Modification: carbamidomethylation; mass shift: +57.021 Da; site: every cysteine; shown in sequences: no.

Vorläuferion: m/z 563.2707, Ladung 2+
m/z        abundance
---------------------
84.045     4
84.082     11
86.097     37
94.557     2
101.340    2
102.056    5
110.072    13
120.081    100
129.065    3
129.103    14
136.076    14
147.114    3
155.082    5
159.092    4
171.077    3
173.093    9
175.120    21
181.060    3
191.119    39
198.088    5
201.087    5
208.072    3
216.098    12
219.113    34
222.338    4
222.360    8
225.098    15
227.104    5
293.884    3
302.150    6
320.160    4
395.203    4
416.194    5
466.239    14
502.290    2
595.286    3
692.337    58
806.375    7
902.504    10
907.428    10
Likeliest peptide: FATNPEAGYR
Posterior probability: 0.99
Other candidates: none
PTMs: none | Chemical formula: C50H72N14O16 | Monoisotopic mass: 1124.5251 Da | Error: +1.6 ppm | Intensity explained: 73% | Protein match: Importin N-terminal domain-containing protein (SMACR_03371, A0A8S8ZXC8) | Neutral mass: 1124.527 Da
Annotated peaks: 175.12 y1; 395.20 y3; 466.24 y4; 595.29 y5; 692.34 y6; 806.38 y7; 907.43 y8; 219.11 b2; 320.16 b3; 302.15 b3-H2O; 416.19 b4-H2O; 191.12 a2; 129.07 internal-AG; 155.08 internal-AT-H2O; 173.09 internal-AT; 198.09 internal-TN-H2O; 201.09 internal-EA; 216.10 internal-TN; 227.10 internal-PE; 84.05 Imm-E-H2O; 102.06 Imm-E; 120.08 Imm-F; 136.08 Imm-Y

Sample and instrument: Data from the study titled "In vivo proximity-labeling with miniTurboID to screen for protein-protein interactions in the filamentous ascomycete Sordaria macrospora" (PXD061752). The analysed material came from Sordaria macrospora. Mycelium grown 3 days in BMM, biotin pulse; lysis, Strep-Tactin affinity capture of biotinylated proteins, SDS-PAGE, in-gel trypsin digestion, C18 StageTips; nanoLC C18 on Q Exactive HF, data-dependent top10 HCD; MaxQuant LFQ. The sample: material: mycelium, biotin affinity-enriched proteins; medium: Biomalt maize medium. Proteins were proteolysed with trypsin. Spectra from Q Exactive HF. Fragment peaks have been charge-reduced to 1+ wherever their charge could be determined.